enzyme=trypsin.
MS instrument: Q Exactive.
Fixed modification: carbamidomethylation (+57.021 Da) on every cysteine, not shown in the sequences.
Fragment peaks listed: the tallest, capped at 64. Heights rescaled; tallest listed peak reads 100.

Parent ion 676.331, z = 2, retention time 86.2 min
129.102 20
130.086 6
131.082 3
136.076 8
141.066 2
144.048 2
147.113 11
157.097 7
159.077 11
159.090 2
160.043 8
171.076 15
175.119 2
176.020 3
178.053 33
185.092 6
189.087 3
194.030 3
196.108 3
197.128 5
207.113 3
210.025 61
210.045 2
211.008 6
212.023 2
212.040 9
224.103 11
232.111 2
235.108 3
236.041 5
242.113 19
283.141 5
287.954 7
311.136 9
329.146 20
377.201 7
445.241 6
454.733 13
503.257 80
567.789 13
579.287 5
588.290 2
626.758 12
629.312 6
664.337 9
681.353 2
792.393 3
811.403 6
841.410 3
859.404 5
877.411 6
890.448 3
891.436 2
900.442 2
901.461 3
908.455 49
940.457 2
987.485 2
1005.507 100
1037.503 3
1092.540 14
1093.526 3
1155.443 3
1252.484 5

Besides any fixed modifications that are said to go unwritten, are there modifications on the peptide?
The answer is no.

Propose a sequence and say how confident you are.
GTTSPPFGMVTEK
ID confidence: very high, 99%

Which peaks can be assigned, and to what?
* 129.10 = y1-H2O
* 130.09 = y1-NH3
* 131.08 = a2
* 141.07 = b2-H2O
* 147.11 = y1
* 157.10 = internal SP-CO
* 159.08 = b2
* 171.08 = internal TS-H2O
* 185.09 = internal SP
* 189.09 = internal TS
* 242.11 = b3-H2O
* 329.15 = b4-H2O
* 377.20 = y3
* 454.73 = y8 2+
* 503.26 = y9 2+
* 588.29 = y11-H2O 2+
* 629.31 = internal PPFGMV
* 664.34 = y6
* 811.40 = y7
* 890.45 = y8-H2O
* 891.44 = y8-NH3
* 908.46 = y8
* 1005.51 = y9
* 1092.54 = y10

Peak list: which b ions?
b2.

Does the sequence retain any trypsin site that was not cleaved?
None were missed.

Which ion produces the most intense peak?
The signal at m/z 1005.507 is annotated y9: the last 9 residues (PPFGMVTEK), charge 1+.